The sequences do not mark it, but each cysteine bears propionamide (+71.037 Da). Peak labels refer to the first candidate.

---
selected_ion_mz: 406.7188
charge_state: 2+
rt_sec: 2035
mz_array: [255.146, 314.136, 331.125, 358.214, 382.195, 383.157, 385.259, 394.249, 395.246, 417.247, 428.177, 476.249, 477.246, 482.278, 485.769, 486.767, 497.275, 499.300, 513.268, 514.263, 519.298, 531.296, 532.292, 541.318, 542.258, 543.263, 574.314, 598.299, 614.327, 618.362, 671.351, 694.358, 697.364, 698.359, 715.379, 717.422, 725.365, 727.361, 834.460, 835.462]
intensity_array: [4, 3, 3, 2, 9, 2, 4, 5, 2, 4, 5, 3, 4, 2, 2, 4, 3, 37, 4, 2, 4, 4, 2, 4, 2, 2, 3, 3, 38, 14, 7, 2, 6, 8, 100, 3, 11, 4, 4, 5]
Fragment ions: 385.259 = y3 +LPR, 499.300 = y4 +N, 614.327 = y5 +D, 715.379 = y6 +T, 314.136 = b3 +PTD, 428.177 = b4 +N, 255.146 = y2-NH3, 482.278 = y4-NH3, 697.364 = y6-H2O, 698.359 = y6-NH3, 331.125 = internal TDN
Ranking:
#1 PTDNLPR, 0.98
Modified residues: none | Elemental formula: C34H57N11O12 | Calculated mass: 811.4188 Da | Backbone bonds with an ion: 4 of 6 | Measured neutral mass: 811.423 Da | Stretches of unproven order: L5-R7

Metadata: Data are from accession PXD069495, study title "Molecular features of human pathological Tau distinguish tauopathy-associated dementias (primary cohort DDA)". The origin of the sample is Homo sapiens. Conditions of this sample: material: cerebral cortex; clinical group: Alzheimer disease; extract: sarkosyl-insoluble fraction. Enzymatic digestion was performed using trypsin. MS/MS acquired on timsTOF Pro.